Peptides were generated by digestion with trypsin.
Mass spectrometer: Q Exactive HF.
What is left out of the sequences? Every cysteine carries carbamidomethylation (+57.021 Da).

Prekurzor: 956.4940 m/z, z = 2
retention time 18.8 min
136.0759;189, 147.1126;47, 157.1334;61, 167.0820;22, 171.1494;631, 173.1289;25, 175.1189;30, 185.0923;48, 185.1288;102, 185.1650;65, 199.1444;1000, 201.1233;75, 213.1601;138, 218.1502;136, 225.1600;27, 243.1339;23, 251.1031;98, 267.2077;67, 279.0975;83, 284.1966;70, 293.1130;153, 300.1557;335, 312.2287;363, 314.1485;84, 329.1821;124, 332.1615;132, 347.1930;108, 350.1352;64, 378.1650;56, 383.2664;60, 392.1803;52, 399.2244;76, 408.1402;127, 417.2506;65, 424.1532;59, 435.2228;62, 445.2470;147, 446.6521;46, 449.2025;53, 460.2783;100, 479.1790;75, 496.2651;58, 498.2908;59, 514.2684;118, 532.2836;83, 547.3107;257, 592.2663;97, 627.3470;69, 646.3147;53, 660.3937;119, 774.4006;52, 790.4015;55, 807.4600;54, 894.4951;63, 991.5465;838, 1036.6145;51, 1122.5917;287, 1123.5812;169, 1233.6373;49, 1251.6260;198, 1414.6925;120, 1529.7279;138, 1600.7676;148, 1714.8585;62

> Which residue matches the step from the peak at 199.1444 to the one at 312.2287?
gap=113.0843; residue=leucine or isoleucine (L/I); residue mass=113.0841

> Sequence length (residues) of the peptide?
17 amino acid residues.

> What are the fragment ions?
mz,ion
147.1126,y1 +K
218.1502,y2 +A
347.1930,y3 +E
460.2783,y4 +I
547.3107,y5 +S
660.3937,y6 +L
807.4600,y7 +F
894.4951,y8 +S
991.5465,y9 +P
1122.5917,y10 +M
1251.6260,y11 +E
1414.6925,y12 +Y
1529.7279,y13 +D
1600.7676,y14 +A
199.1444,b2 +VV
312.2287,b3 +L
383.2664,b4 +A
498.2908,b5 +D
790.4015,b7 +YE
201.1233,y2-NH3
329.1821,y3-H2O
1233.6373,y11-H2O
171.1494,a2
157.1334,internal LA-CO
167.0820,internal PS-H2O
185.0923,internal PS
185.1288,internal LA
185.1650,internal VL-CO
213.1601,internal VL
243.1339,internal IE
251.1031,internal DY-CO
279.0975,internal DY
284.1966,internal VLA
293.1130,internal YE
300.1557,internal LAD
314.1485,internal PSF-H2O
332.1615,internal PSF
350.1352,internal ADY
399.2244,internal VLAD
408.1402,internal DYE
424.1532,internal YEM
435.2228,internal SFLS
445.2470,internal PSFL
479.1790,internal ADYE
136.0759,imm. Y

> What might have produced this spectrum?
VVLADYEMPSFLSIEAK
Assignment confidence: 99%

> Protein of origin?
Serine/threonine-protein kinase PLK4 (PLK4, O00444), residues 223 to 239.

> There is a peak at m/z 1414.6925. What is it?
The peak at m/z 1414.6925 belongs to y12, i.e. the last 12 residues (YEMPSFLSIEAK), charge 1+.